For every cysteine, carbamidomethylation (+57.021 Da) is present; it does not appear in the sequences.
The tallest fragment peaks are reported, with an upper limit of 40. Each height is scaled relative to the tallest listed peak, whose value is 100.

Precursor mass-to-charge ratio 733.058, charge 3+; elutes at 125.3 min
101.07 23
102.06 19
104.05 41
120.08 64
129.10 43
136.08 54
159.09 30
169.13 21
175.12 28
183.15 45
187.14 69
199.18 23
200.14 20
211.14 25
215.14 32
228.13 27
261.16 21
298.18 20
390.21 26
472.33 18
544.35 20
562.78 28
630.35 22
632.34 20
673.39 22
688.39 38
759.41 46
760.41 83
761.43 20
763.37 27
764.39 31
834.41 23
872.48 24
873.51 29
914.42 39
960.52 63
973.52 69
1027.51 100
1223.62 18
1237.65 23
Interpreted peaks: 261.16 = y3 +GGK, 544.35 = y6 +AVL, 673.39 = y7 +E, 760.41 = y8 +S, 873.51 = y9 +L, 914.42 = b8, 1027.51 = b9 +L, 562.78 = b10++ +P, 1237.65 = b11 +I, 129.10 = y1-H2O, 228.13 = int LGG, 298.18 = int PIS, 102.06 = immonium E
Suggested sequence: DGDDIRLELPISLSEAVLGGK
Match confidence: uncertain
Could also be: DGDDIRLELPISLSEAVIGGK, outside chance
Neutral mass: 2196.152 Da

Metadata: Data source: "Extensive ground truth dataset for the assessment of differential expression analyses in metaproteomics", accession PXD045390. Digested with trypsin. Peptides were fragmented with HCD and the spectra were recorded on Orbitrap Exploris 480.